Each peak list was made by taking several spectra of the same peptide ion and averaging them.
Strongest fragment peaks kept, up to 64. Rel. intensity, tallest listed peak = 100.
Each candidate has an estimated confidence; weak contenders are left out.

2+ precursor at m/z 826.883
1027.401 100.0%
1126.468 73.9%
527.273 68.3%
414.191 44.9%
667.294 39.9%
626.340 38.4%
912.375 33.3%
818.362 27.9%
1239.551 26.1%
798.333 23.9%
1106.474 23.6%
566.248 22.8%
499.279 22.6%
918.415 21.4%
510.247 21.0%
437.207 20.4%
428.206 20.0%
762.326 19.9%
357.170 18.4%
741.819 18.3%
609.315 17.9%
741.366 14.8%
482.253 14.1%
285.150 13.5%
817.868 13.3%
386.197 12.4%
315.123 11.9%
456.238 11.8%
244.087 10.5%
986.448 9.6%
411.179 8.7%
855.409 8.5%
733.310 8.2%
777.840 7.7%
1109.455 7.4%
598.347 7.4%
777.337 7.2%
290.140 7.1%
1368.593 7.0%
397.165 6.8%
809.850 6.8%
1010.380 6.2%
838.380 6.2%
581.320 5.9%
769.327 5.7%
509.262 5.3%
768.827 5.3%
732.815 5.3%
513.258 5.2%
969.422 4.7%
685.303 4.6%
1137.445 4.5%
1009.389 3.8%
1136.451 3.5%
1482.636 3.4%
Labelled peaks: 290.140 = y2 | 437.207 = y3 | 566.248 = y4 | 667.294 = y5 | 798.333 = y6 | 912.375 = y7 | 1027.401 = y8 | 1126.468 = y9 | 1239.551 = y10 | 1368.593 = y11 | 1482.636 = y12 | 741.819 = y12(2+) | 777.337 = y13(2+) | 285.150 = b3 | 414.191 = b4 | 527.273 = b5 | 626.340 = b6 | 741.366 = b7 | 855.409 = b8 | 986.448 = b9 | 1009.389 = y8-18 | 1010.380 = y8-17 | 732.815 = y12-18(2+) | 733.310 = y12-17(2+) | 768.827 = y13-17(2+) | 397.165 = b4-17 | 509.262 = b5-18 | 510.247 = b5-17 | 609.315 = b6-17 | 838.380 = b8-17 | 969.422 = b9-17 | 386.197 = a4 | 499.279 = a5 | 598.347 = a6 | 817.868 = parent-18(2+) | 818.362 = parent-17(2+) | 244.087 = int(NE) | 315.123 = int(ANE) | 357.170 = int(NEL) | 428.206 = int(ANEL) | 456.238 = int(NELV) | 769.327 = y13-17(2+) iso1 | 777.840 = y13(2+) iso1
Candidate: VANELVDNMTEFDR (99%)
Modifications: none
Elemental formula: C69H109N19O26S
Explained intensity: 87%
Order not fixed by the main ion series: D13-R14

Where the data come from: Source species: Zea mays. The method of fragmentation was CID.